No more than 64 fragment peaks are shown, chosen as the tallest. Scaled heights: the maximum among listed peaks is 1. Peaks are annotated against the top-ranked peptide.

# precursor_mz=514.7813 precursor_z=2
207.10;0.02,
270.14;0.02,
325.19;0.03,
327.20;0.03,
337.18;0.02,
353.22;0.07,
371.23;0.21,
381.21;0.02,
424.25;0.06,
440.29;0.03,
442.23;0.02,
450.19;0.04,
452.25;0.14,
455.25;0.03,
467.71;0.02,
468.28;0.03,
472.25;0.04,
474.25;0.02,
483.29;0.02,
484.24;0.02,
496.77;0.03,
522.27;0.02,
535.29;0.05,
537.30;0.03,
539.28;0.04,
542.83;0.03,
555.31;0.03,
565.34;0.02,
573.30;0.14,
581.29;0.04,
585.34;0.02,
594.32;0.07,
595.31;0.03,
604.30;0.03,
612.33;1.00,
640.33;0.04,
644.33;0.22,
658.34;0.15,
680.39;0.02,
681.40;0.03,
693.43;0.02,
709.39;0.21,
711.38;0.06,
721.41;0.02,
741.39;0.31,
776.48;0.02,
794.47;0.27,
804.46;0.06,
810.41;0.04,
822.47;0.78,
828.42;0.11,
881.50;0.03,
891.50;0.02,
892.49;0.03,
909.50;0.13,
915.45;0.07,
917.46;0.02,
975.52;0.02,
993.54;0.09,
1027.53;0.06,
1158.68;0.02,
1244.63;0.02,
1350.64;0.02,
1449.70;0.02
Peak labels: 207.10 -> y2; 474.25 -> y5; 658.34 -> y7; 371.23 -> b3; 468.28 -> b4; 555.31 -> b5; 612.33 -> b6; 709.39 -> b7; 822.47 -> b8; 909.50 -> b9; 455.25 -> b9²⁺; 640.33 -> y7-H2O; 353.22 -> b3-H2O; 537.30 -> b5-H2O; 594.32 -> b6-H2O; 595.31 -> b6-NH3; 804.46 -> b8-H2O; 891.50 -> b9-H2O; 794.47 -> a8; 881.50 -> a9; 452.25 -> internal PSGPI; 539.28 -> internal PSGPIS
Best match: KLEPSGPIST
Estimated confidence: very high, 99%
Other contenders: nothing close
Molecular formula: C45H77N11O16 | Monoisotopic mass: 1027.5550 Da | Precursor mass error: -6.7 ppm | Cleavages seen: 7 of 9 | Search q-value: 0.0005

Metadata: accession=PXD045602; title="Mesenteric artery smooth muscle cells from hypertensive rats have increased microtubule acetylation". This one is from Rattus norvegicus. Experimental condition: material: mesenteric artery; extract: anti-acetylated tubulin immunoprecipitation, trypsin and Glu-C digest. Protease used: trypsin. Data acquired on timsTOF Pro. Fragment m/z values are singly charged equivalents where a charge could be assigned, and as recorded otherwise.